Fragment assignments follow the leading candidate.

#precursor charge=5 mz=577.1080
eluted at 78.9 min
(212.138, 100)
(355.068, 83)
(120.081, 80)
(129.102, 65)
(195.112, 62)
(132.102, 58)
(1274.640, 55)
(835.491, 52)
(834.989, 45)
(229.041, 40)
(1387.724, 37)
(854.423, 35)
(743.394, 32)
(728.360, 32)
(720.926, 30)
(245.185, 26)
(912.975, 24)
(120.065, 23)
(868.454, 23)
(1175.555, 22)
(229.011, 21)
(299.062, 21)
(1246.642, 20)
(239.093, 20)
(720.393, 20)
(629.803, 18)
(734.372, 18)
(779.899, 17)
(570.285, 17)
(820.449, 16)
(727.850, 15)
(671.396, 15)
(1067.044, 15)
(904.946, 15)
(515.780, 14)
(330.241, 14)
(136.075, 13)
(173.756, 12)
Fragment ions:
* 132.102 = y1
* 129.102 = b2^2
* 671.396 = b11^2
* 720.926 = b12^2
* 834.989 = b14^2
* 868.454 = b22^3
* 120.081 = imm F
* 136.075 = imm Y
* 835.491 = b14^2 iso1
Putative IDs:
1. KKVRGRLYPWGVVEVENPEHNDFL: 0.90
Mods: none
Formula: C132H201N37O36
Theoretical neutral mass: 2880.5035 Da
Precursor error: +0.0 ppm
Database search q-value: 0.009
From protein: Septin-2 (SEPTIN2, Q15019)
Residues: 251-274
Observed mass: 2880.504 Da

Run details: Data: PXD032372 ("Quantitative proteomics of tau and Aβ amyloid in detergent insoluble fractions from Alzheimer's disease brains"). The sample was prepared from Homo sapiens. Sample details: material: frontal cortex; clinical group: Alzheimer's disease. The digestion used Lys-N. Which instrument and fragmentation? Orbitrap Eclipse and HCD.